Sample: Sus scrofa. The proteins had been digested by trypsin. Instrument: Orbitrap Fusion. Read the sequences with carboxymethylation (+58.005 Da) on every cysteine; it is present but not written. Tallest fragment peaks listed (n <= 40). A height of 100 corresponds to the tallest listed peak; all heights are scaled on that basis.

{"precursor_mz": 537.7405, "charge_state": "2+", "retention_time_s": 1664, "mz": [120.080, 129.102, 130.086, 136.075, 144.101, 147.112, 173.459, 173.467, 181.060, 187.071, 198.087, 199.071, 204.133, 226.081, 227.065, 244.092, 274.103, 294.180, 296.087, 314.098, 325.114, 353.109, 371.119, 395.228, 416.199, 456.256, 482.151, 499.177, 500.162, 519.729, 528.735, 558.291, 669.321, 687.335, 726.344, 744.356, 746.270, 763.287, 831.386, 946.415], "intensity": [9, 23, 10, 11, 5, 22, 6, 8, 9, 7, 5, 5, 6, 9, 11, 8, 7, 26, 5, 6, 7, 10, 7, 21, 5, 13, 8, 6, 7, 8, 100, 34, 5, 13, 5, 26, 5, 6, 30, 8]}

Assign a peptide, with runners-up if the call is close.
QDSGEYTFK [0.99]

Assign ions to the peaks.
m/z 120.080: Imm-F
m/z 129.102: y1-18
m/z 130.086: y1-17
m/z 136.075: Imm-Y
m/z 147.112: y1
m/z 187.071: internal GE
m/z 226.081: b2-18
m/z 227.065: b2-17
m/z 244.092: b2
m/z 274.103: internal SGE
m/z 294.180: y2
m/z 314.098: b3-17
m/z 371.119: b4-17
m/z 395.228: y3
m/z 416.199: y7^2+
m/z 499.177: b5-18
m/z 500.162: b5-17
m/z 528.735: p-18^2+
m/z 558.291: y4
m/z 669.321: y5-18
m/z 687.335: y5
m/z 726.344: y6-18
m/z 744.356: y6
m/z 763.287: b7-18
m/z 831.386: y7
m/z 946.415: y8

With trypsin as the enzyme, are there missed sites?
No, none.

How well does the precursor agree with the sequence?
theoretical_mz=537.7406; error=-0.1 ppm.